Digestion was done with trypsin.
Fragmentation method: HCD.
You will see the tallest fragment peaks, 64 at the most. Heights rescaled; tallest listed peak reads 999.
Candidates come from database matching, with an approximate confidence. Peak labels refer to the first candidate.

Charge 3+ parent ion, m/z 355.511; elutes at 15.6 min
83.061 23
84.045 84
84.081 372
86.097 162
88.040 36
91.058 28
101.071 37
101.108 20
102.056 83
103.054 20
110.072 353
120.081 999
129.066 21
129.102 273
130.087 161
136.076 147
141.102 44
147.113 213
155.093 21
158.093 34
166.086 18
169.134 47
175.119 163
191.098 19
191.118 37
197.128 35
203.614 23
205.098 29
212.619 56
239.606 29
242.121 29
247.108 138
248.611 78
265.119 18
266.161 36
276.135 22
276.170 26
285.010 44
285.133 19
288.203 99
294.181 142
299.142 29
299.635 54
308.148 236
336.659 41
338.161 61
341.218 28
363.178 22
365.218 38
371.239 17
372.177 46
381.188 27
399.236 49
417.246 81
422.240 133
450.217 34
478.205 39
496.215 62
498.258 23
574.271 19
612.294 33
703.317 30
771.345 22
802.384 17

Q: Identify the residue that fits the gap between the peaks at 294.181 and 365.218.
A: The gap equals 71.037 and corresponds to alanine (A), which has a residue mass of 71.037.

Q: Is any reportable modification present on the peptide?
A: Modifications to report: none.

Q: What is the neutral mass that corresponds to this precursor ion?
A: First m/z − 1.00728, then × 3: 1063.511 Da.

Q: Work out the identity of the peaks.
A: immonium K-NH3 at 84.081 | immonium D at 88.040 | int GA-CO at 101.071 | immonium K at 101.108 | immonium H at 110.072 | immonium F at 120.081 | int GA at 129.066 | y1-H2O at 129.102 | y1-NH3 at 130.087 | y1 at 147.113 | b3(2+) at 191.098 | int FG at 205.098 | b4-H2O(2+) at 239.606 | b4(2+) at 248.611 | b2 at 266.161 | int FGA at 276.135 | y2-H2O at 276.170 | y2 at 294.181 | b3-H2O at 363.178 | y3 at 365.218 | b3 at 381.188 | y4 at 422.240 | b4-H2O at 478.205 | b4 at 496.215 | b7 at 771.345

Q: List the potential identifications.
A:
#1 HKDDFGAFK, probability 99%

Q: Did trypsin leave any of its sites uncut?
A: Uncut after K2; total 1.

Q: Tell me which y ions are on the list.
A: y1, y2, y3 and y4.